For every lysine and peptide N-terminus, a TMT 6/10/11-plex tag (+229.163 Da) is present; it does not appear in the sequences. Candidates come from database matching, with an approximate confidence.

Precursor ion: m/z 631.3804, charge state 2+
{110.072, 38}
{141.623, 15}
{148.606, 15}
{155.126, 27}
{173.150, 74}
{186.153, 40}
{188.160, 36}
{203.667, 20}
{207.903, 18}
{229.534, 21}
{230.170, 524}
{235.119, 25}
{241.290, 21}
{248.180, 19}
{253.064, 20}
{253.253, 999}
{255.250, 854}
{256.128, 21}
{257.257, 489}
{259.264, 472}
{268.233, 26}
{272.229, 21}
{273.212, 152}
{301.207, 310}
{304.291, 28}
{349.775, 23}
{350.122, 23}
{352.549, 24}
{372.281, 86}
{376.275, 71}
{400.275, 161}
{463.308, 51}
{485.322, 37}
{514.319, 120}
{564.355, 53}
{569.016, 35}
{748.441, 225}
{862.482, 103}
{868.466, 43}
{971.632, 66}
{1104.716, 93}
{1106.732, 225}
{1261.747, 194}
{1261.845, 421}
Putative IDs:
1. AVNPSTSK (confidence 99%)
Formula: C49[13C]8H98N12[15N]2O17; Monoisotopic mass: 1260.7443 Da; Error: +1.5 ppm; Taxon: Pisum sativum
Fragment matches: cleaved tag (230.170), a1 (273.212), b1 (301.207), a2 (372.281), y1 (376.275), b2 (400.275), y2 (463.308), b3 (514.319), y3 (564.355), y5 (748.441), y6 (862.482), b7-18 (868.466), precursor (1261.747)

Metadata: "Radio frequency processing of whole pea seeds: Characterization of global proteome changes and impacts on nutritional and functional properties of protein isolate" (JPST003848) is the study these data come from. The biological material was derived from Lathyrus oleraceus subsp. oleraceus. Conditions of this sample: material: seed protein isolate. Proteolysis: trypsin. The instrument in this experiment was Q Exactive.